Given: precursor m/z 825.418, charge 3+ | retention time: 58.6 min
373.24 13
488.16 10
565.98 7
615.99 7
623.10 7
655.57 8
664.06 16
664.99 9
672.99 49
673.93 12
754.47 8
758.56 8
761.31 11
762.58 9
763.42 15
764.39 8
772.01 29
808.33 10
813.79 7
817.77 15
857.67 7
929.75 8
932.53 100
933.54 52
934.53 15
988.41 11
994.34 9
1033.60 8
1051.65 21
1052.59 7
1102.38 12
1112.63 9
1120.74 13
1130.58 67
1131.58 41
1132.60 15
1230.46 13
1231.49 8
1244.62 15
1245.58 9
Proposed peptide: N[Deamidated]AADDSADKVNKNPTPAYLDLLK (probable)
Molecular formula: C107H172N28O39
Monoisotopic mass: 2473.2336 Da
From protein: Zinc finger protein 217 (ZNF217, O75362)
Organism: Homo sapiens
What each peak is: {"y8": 932.53, "y10": 1130.58, "y8 iso1": 933.54, "b13^2": 672.99, "y10 iso1": 1131.58, "b15^2": 772.01, "y19^2 or b20^2": 1051.65, "y11": 1244.62, "b12": 1230.46, "y3": 373.24, "b11": 1102.38, "b10": 988.41, "b8": 761.31, "b5": 488.16, "y18^2 or b19^2": 994.34, "y10-H2O": 1112.63, "y11 iso1": 1245.58, "b12 iso1": 1231.49, "y9": 1033.60, "y15^2": 857.67, "y11^2": 623.10, "b12^2": 615.99}

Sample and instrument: Biological source: Homo sapiens. Experimental condition: strain: MCF7; material: cells; treatment: pull-down with anti-ZNF217 antibody (RIME). Digestion of the proteins employed trypsin. Instrument = LTQ Orbitrap; fragmentation = CID. Low-resolution MS/MS; allow 0.5 m/z on fragment masses.